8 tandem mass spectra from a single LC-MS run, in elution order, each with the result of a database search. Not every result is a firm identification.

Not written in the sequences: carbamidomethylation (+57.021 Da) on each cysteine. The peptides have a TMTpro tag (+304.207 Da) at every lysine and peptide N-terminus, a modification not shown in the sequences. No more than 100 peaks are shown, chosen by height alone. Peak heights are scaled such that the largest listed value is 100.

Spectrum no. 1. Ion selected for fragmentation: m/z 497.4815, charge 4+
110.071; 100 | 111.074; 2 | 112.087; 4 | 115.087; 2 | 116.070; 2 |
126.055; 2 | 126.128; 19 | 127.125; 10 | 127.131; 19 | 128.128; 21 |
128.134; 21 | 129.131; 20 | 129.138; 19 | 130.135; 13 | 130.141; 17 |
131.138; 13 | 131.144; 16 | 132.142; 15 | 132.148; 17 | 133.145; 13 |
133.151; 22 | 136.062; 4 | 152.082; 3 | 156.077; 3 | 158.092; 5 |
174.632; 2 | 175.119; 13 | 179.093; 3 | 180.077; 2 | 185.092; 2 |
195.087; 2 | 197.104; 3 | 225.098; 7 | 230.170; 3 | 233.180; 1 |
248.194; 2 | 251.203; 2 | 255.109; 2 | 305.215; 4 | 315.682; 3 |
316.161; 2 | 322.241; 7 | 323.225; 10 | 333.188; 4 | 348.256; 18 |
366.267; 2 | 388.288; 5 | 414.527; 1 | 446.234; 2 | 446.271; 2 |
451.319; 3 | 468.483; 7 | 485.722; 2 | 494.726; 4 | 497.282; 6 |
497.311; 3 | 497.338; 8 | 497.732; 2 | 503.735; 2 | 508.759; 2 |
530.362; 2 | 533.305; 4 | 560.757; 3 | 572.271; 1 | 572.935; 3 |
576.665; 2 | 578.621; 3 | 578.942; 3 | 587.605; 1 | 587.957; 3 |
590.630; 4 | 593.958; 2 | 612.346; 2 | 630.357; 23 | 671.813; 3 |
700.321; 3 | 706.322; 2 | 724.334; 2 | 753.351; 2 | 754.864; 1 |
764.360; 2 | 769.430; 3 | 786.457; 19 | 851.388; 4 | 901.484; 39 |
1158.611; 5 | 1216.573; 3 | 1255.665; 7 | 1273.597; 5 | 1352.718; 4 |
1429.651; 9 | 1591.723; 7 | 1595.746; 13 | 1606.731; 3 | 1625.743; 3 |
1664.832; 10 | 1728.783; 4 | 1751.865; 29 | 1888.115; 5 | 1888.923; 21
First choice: HSSGS[Phospho]MDDRPSISAR [moderate, 80%]; else HS[Phospho]SGSMDDRPSISAR [very weak, 10%]; else HSS[Phospho]GSMDDRPSISAR [very weak, 5%]
These differ only in where the modification sits.
Marked peaks for the first candidate: 175.119: y1, 333.188: y3, 446.271: y4, 533.305: y5, 630.357: y6, 315.682: y6++, 786.457: y7, 901.484: y8, 508.759: y9++, 158.092: y1-NH3, 316.161: y3-NH3, 612.346: y6-H2O, 769.430: y7-NH3, 1216.573: y11-H3PO4, 1273.597: y12-H3PO4, 724.334: y14-H3PO4++, 494.726: b7-H3PO4++, 185.092: internal PS, 110.071: immonium H, 112.087: immonium R-NH3, 305.215: cleaved tag, 126.128: reporter ion, 127.125: reporter ion, 127.131: reporter ion, 128.128: reporter ion, 128.134: reporter ion, 129.131: reporter ion, 129.138: reporter ion, 130.135: reporter ion, 130.141: reporter ion, 131.138: reporter ion, 131.144: reporter ion, 132.142: reporter ion, 132.148: reporter ion, 133.145: reporter ion, 133.151: reporter ion, 111.074: immonium H iso1

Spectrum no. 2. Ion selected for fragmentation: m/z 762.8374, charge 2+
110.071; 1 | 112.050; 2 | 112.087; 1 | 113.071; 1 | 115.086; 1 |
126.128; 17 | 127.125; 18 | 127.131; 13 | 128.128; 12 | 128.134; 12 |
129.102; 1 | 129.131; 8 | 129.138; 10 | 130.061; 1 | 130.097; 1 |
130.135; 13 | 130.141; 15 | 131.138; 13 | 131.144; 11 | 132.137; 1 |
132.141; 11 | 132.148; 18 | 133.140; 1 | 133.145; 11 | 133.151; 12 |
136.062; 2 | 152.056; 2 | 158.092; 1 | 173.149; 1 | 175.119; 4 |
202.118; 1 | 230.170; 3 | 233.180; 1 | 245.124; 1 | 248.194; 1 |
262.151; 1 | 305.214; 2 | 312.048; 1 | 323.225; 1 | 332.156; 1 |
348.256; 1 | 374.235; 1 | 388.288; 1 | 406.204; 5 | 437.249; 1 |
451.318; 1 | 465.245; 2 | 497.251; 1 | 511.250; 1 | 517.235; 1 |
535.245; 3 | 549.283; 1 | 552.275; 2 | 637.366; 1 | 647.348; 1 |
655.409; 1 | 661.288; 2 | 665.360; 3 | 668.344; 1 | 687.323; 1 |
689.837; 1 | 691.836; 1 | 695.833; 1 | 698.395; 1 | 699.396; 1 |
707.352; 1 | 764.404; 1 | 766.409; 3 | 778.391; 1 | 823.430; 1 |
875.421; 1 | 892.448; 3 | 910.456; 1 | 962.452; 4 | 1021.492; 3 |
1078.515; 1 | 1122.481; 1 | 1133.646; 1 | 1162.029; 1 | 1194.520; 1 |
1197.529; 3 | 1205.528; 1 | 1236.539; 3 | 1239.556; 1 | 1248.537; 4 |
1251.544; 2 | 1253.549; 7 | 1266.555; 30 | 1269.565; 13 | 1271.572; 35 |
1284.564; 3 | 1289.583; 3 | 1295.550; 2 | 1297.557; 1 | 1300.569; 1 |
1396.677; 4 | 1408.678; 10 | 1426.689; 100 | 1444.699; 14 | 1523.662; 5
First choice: CSLTGS[Phospho]EGSSR [strong, 90%]
Explained intensity: 47% | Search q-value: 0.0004 | Protein: G protein-coupled receptor 162 (Gpr162, D4AAS1) | Location: 572-582 | Taxon: Rattus norvegicus
Marked peaks: 175.119: y1, 262.151: y2, 406.204: y4, 535.245: y5, 465.245: b1, 552.275: b2, 665.360: b3, 766.409: b4, 823.430: b5, 158.092: y1-NH3, 245.124: y2-NH3, 332.156: y3-NH3, 517.235: y5-H2O, 661.288: y7-H3PO4, 875.421: y9-H3PO4, 962.452: y10-H3PO4, 647.348: b3-H2O, 892.448: b6-H3PO4, 1021.492: b7-H3PO4, 1078.515: b8-H3PO4, 437.249: a1, 637.366: a3, 112.087: immonium R-NH3, 305.214: cleaved tag, 126.128: reporter ion, 127.125: reporter ion, 127.131: reporter ion, 128.128: reporter ion, 128.134: reporter ion, 129.131: reporter ion, 129.138: reporter ion, 130.135: reporter ion, 130.141: reporter ion, 131.138: reporter ion, 131.144: reporter ion, 132.137: reporter ion, 132.141: reporter ion, 132.148: reporter ion, 133.140: reporter ion, 133.145: reporter ion, 133.151: reporter ion

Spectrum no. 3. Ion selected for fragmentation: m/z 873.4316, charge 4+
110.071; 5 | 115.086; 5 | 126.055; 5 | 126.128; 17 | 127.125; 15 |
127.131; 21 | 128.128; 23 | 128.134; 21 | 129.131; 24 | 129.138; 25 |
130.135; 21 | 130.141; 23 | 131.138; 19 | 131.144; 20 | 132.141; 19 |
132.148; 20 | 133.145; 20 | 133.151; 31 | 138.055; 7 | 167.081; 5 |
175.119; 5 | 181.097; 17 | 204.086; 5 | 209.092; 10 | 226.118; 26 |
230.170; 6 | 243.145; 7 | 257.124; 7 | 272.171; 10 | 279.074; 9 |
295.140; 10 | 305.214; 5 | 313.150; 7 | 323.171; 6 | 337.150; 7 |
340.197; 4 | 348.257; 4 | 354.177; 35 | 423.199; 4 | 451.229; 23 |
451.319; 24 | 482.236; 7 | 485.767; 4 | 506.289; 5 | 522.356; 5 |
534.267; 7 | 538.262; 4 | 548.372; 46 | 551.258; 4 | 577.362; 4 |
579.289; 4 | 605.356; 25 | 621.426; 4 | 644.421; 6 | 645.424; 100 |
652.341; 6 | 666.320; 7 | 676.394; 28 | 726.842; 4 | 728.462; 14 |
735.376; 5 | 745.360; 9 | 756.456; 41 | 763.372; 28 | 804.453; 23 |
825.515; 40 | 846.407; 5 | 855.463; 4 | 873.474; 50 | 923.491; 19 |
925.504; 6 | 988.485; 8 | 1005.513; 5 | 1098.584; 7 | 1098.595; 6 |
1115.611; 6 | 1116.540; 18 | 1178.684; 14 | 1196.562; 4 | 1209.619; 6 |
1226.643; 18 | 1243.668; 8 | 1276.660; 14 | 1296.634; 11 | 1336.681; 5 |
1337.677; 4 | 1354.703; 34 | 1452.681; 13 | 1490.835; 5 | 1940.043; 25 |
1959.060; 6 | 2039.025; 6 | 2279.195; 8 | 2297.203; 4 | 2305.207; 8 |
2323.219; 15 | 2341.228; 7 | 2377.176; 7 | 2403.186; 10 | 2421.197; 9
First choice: GSGVAQS[Phospho]PQQQPPQQPSQPQQPT[Phospho]PPK [very strong, 99%]
Explained intensity: 66% | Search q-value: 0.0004 | Protein: Phosphofurin acidic cluster sorting protein 1 (Pacs1, O88588) | Location: 22-47 | Taxon: Rattus norvegicus
Marked peaks: 451.319: y1, 548.372: y2, 645.424: y3, 923.491: y5, 1276.660: y8, 2039.025: y15, 506.289: b3, 605.356: b4, 676.394: b5, 804.453: b6, 1196.562: b9, 1452.681: b11, 728.462: y4-H3PO4, 825.515: y5-H3PO4, 1178.684: y8-H3PO4, 1490.835: y11-H3PO4, 1098.584: b9-H3PO4, 1226.643: b10-H3PO4, 1354.703: b11-H3PO4, 577.362: a4, 226.118: internal PQ, 257.124: internal QQ, 279.074: internal PT[Phospho], 295.140: internal QPS-H2O, 313.150: internal QPS, 323.171: internal QPP, 354.177: internal PQQ, 451.229: internal QQPP, 482.236: internal PQQQ, 538.262: internal PQQPS, 579.289: internal PQQQP, 666.320: internal PQQPSQ, 305.214: cleaved tag, 126.128: reporter ion, 127.125: reporter ion, 127.131: reporter ion, 128.128: reporter ion, 128.134: reporter ion, 129.131: reporter ion, 129.138: reporter ion, 130.135: reporter ion, 130.141: reporter ion, 131.138: reporter ion, 131.144: reporter ion, 132.141: reporter ion, 132.148: reporter ion, 133.145: reporter ion, 133.151: reporter ion

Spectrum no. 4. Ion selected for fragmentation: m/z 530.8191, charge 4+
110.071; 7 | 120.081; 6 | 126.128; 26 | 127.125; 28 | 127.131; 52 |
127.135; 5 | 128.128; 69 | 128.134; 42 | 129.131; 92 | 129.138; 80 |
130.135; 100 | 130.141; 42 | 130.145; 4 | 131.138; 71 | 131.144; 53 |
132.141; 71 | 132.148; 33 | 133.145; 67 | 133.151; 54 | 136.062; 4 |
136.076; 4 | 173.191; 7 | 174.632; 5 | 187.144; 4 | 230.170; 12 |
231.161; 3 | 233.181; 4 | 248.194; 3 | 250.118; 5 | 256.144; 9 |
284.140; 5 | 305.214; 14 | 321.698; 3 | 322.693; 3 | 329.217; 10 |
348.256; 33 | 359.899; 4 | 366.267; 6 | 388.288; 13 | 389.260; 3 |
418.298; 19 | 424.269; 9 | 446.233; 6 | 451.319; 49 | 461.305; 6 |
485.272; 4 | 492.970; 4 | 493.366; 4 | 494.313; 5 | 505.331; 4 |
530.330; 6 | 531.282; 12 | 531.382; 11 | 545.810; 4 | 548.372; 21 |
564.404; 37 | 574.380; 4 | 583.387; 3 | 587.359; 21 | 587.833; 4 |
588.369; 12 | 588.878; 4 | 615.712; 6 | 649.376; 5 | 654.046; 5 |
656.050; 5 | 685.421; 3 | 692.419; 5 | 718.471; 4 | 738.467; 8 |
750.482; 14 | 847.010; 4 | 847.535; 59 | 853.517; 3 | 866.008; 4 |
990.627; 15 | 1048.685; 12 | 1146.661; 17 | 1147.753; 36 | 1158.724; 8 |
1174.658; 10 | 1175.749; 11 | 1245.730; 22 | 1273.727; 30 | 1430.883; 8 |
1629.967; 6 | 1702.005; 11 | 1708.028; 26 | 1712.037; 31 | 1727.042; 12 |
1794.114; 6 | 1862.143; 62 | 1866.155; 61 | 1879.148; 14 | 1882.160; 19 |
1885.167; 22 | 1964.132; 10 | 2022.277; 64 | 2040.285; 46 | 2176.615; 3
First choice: RGS[Phospho]GKVPWLK [very strong, 99%]
Explained intensity: 60% | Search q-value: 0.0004 | Protein: Myelin basic protein (Mbp, P02688) | Location: 55-64 | Taxon: Rattus norvegicus
Marked peaks: 451.319: y1, 564.404: y2, 750.482: y3, 847.535: y4, 424.269: y4++, 718.471: y7++, 231.161: b1++, 1174.658: b5, 587.833: b5++, 1273.727: b6, 587.359: b3-H3PO4, 322.693: b4-H3PO4++, 1175.749: b6-H3PO4, 1146.661: a5, 1245.730: a6, 305.214: cleaved tag, 126.128: reporter ion, 127.125: reporter ion, 127.131: reporter ion, 127.135: reporter ion, 128.128: reporter ion, 128.134: reporter ion, 129.131: reporter ion, 129.138: reporter ion, 130.135: reporter ion, 130.141: reporter ion, 130.145: reporter ion, 131.138: reporter ion, 131.144: reporter ion, 132.141: reporter ion, 132.148: reporter ion, 133.145: reporter ion, 133.151: reporter ion

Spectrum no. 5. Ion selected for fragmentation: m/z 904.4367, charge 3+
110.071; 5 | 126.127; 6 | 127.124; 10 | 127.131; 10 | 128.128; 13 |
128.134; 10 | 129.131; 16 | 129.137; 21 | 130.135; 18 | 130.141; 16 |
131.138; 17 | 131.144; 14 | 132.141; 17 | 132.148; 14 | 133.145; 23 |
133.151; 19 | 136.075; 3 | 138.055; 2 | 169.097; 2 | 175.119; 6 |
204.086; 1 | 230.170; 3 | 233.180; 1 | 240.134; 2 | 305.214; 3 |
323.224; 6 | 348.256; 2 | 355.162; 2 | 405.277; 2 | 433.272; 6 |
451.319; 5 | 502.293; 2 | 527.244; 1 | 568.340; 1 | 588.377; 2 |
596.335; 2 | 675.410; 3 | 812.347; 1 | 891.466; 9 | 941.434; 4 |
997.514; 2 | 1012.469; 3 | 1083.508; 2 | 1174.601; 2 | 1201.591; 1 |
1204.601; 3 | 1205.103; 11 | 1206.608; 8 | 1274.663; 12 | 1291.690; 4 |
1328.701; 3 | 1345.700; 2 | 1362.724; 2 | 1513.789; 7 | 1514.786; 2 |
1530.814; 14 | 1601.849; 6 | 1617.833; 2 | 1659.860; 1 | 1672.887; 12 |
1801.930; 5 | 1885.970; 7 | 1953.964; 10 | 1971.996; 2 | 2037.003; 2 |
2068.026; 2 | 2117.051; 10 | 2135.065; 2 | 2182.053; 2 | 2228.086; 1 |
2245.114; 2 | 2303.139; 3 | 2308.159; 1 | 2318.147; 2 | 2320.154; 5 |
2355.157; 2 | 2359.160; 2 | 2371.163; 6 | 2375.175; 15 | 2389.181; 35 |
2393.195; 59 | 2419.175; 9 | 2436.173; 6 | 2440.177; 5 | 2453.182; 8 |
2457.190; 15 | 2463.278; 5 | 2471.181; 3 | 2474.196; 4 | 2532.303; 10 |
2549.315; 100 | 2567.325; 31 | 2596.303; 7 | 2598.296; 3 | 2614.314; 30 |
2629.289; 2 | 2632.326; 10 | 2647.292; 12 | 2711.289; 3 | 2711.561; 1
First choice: QYS[Phospho]M[Oxidation]EAAPAAPFRPSQGFLSR [very strong, 99%]
Explained intensity: 40% | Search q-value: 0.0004
Marked peaks: 175.119: y1, 891.466: y8, 1291.690: y11, 1362.724: y12, 1530.814: y14, 1601.849: y15, 1672.887: y16, 1801.930: y17, 433.272: b1, 596.335: b2, 1274.663: y11-NH3, 1345.700: y12-NH3, 1513.789: y14-NH3, 941.434: b5-H3PO4, 1012.469: b6-H3PO4, 1083.508: b7-H3PO4, 405.277: a1, 568.340: a2, 2711.289: prec, 136.075: immonium Y, 305.214: cleaved tag, 126.127: reporter ion, 127.124: reporter ion, 127.131: reporter ion, 128.128: reporter ion, 128.134: reporter ion, 129.131: reporter ion, 129.137: reporter ion, 130.135: reporter ion, 130.141: reporter ion, 131.138: reporter ion, 131.144: reporter ion, 132.141: reporter ion, 132.148: reporter ion, 133.145: reporter ion, 133.151: reporter ion, 1514.786: y14-NH3 iso1

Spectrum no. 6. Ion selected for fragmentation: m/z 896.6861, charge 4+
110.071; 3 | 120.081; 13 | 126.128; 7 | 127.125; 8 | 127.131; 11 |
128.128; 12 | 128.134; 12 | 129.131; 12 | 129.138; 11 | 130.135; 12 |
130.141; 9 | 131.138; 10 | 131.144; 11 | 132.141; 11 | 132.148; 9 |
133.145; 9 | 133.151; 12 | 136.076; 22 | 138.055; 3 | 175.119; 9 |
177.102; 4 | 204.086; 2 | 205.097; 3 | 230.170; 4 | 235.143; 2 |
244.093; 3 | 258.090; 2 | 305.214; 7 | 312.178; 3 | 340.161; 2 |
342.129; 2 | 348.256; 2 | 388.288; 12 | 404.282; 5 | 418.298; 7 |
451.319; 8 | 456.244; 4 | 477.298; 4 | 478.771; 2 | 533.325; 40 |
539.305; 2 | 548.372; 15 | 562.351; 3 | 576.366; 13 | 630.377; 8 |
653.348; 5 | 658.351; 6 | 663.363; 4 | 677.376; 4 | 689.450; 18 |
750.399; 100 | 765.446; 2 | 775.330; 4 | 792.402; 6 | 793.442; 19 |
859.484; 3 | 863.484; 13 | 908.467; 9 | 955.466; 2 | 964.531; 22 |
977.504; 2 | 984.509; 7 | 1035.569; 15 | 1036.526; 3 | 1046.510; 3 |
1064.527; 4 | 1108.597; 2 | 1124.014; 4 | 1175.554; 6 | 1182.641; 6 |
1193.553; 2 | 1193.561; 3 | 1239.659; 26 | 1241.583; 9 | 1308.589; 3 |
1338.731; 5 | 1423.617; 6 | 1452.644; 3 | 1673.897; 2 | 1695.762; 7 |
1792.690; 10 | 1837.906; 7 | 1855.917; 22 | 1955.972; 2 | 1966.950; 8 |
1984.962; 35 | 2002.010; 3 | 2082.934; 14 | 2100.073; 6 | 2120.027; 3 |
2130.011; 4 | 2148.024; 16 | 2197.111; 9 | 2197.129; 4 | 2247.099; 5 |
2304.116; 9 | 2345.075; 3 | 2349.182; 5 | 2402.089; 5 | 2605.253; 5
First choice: LDPYDS[Phospho]SEDDKEYVGFATLPNQVHR [moderate, 65%]; else LDPYDSS[Phospho]EDDKEYVGFATLPNQVHR [very weak, 35%]
These differ only in where the modification sits.
Protein: Septin-4 (Septin4, A0A096MJN4) | Location: 93-117 | Taxon: Rattus norvegicus
Marked peaks for the first candidate: 175.119: y1, 312.178: y2, 539.305: y4, 653.348: y5, 750.399: y6, 863.484: y7, 964.531: y8, 1035.569: y9, 1182.641: y10, 1239.659: y11, 1338.731: y12, 418.298: b1, 533.325: b2, 630.377: b3, 793.442: b4, 908.467: b5, 2082.934: b12, 2345.075: b14, 2402.089: b15, 1064.527: b7-H3PO4, 1193.561: b8-H3PO4, 1308.589: b9-H3PO4, 1423.617: b10-H3PO4, 1855.917: b11-H3PO4, 1984.962: b12-H3PO4, 2148.024: b13-H3PO4, 2247.099: b14-H3PO4, 2304.116: b15-H3PO4, 765.446: a4, 177.102: internal GF-CO, 205.097: internal GF, 340.161: internal PNQ, 562.351: internal KE, 663.363: internal DDK, 677.376: internal DKE, 792.402: internal EDDK, 110.071: immonium H, 120.081: immonium F, 136.076: immonium Y, 305.214: cleaved tag, 126.128: reporter ion, 127.125: reporter ion, 127.131: reporter ion, 128.128: reporter ion, 128.134: reporter ion, 129.131: reporter ion, 129.138: reporter ion, 130.135: reporter ion, 130.141: reporter ion, 131.138: reporter ion, 131.144: reporter ion, 132.141: reporter ion, 132.148: reporter ion, 133.145: reporter ion, 133.151: reporter ion

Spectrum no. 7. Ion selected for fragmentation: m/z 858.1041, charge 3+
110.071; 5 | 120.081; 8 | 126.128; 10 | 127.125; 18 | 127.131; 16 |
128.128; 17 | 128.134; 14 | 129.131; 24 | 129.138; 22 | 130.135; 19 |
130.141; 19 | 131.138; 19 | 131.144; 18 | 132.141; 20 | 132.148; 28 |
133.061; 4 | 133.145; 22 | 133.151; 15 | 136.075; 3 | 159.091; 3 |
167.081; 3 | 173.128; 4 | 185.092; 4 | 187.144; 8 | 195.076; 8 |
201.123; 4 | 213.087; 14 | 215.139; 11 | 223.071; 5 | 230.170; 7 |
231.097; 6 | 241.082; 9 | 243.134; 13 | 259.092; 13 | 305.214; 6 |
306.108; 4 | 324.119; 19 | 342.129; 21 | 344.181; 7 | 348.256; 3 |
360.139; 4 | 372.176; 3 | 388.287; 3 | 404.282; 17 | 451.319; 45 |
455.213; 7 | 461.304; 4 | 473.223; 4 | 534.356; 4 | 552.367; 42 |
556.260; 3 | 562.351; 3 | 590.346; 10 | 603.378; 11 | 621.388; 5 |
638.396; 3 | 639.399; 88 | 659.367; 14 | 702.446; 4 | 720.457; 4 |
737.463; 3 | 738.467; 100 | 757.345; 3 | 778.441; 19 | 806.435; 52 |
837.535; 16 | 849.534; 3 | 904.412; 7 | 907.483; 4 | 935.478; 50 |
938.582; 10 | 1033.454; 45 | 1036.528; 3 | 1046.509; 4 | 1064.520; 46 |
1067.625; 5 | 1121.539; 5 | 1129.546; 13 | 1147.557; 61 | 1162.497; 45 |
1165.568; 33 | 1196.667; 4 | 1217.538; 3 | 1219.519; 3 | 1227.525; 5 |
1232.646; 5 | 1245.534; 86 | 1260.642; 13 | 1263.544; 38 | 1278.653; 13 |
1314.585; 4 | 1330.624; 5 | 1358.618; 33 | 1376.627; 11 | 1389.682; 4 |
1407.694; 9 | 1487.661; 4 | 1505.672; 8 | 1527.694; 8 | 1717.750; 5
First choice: VGES[Phospho]FEETLEETVVSTK [very strong, 99%]
Explained intensity: 83% | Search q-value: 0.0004 | Protein: Alpha-internexin (Ina, P23565) | Location: 471-487 | Taxon: Rattus norvegicus
Marked peaks: 451.319: y1, 552.367: y2, 639.399: y3, 738.467: y4, 837.535: y5, 938.582: y6, 1067.625: y7, 1196.667: y8, 404.282: b1, 461.304: b2, 590.346: b3, 757.345: b4, 904.412: b5, 1033.454: b6, 1162.497: b7, 1263.544: b8, 1376.627: b9, 1505.672: b10, 534.356: y2-H2O, 621.388: y3-H2O, 720.457: y4-H2O, 659.367: b4-H3PO4, 806.435: b5-H3PO4, 935.478: b6-H3PO4, 1064.520: b7-H3PO4, 1165.568: b8-H3PO4, 1245.534: b8-H2O, 1278.653: b9-H3PO4, 1358.618: b9-H2O, 1407.694: b10-H3PO4, 1487.661: b10-H2O, 1717.750: b12-H2O, 562.351: a3, 173.128: internal TV-CO, 187.144: internal TL-CO, 201.123: internal TV, 213.087: internal ET-H2O, 215.139: internal TL, 231.097: internal ET, 241.082: internal EE-H2O, 243.134: internal LE, 259.092: internal EE, 342.129: internal EET-H2O, 344.181: internal ETL, 360.139: internal EET, 372.176: internal LEE, 473.223: internal EETL, 120.081: immonium F, 305.214: cleaved tag, 126.128: reporter ion, 127.125: reporter ion, 127.131: reporter ion, 128.128: reporter ion, 128.134: reporter ion, 129.131: reporter ion, 129.138: reporter ion, 130.135: reporter ion, 130.141: reporter ion, 131.138: reporter ion, 131.144: reporter ion, 132.141: reporter ion, 132.148: reporter ion, 133.145: reporter ion, 133.151: reporter ion

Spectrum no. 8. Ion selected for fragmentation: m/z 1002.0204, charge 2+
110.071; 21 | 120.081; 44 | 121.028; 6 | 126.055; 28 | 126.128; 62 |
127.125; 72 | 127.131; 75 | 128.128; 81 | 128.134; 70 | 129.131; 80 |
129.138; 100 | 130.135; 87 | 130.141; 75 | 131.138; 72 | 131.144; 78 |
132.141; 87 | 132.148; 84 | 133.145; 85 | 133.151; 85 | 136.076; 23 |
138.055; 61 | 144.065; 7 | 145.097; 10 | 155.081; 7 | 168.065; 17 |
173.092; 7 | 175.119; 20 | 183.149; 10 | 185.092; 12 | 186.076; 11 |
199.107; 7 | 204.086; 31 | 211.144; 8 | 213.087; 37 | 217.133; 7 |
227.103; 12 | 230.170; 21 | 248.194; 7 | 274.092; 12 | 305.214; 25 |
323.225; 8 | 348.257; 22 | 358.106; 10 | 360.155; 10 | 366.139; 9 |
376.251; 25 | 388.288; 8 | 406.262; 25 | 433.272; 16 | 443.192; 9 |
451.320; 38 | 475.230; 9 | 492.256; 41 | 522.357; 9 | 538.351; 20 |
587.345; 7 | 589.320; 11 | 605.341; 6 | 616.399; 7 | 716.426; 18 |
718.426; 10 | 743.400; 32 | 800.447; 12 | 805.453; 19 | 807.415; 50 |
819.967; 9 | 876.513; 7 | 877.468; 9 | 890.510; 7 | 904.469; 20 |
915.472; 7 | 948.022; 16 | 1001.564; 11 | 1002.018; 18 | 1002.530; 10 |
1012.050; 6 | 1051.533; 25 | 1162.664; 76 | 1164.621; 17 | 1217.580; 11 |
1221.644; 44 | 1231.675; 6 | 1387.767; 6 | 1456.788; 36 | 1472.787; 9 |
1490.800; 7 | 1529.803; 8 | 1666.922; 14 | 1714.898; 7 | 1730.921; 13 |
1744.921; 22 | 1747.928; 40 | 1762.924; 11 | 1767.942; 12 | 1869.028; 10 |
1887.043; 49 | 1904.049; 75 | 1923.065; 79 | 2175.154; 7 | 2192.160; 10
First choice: AGPGSS[Phospho]PLFSLLPGYR [very strong, 98%]
Explained intensity: 58% | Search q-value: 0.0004 | Protein: Nonsense-mediated mRNA decay factor SMG9 (Smg9, Q5PQS6) | Location: 446-461 | Taxon: Rattus norvegicus
Marked peaks: 175.119: y1, 492.256: y4, 605.341: y5, 718.426: y6, 805.453: y7, 1162.664: y10, 376.251: b1, 433.272: b2, 587.345: b4, 475.230: y4-NH3, 1231.675: y11-H3PO4, 1472.787: y14-H3PO4, 1529.803: y15-H3PO4, 743.400: b6-H3PO4, 1730.921: b15-H3PO4, 348.257: a1, 1002.018: prec++, 120.081: immonium F, 136.076: immonium Y, 305.214: cleaved tag, 126.128: reporter ion, 127.125: reporter ion, 127.131: reporter ion, 128.128: reporter ion, 128.134: reporter ion, 129.131: reporter ion, 129.138: reporter ion, 130.135: reporter ion, 130.141: reporter ion, 131.138: reporter ion, 131.144: reporter ion, 132.141: reporter ion, 132.148: reporter ion, 133.145: reporter ion, 133.151: reporter ion

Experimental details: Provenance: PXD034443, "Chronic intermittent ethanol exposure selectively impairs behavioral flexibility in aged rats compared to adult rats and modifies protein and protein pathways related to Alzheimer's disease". Source organism: Rattus norvegicus. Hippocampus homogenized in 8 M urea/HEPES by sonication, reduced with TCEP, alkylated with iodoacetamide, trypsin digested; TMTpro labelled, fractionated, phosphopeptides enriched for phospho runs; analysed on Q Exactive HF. The sample: material: hippocampus; time: aged (70 weeks old at start); extract: phosphopeptide enrichment; tmt mix: ethanol gavage and water gavage rats; fraction: 4. Digestion protease: trypsin. The experiment used Q Exactive HF as its mass spectrometer.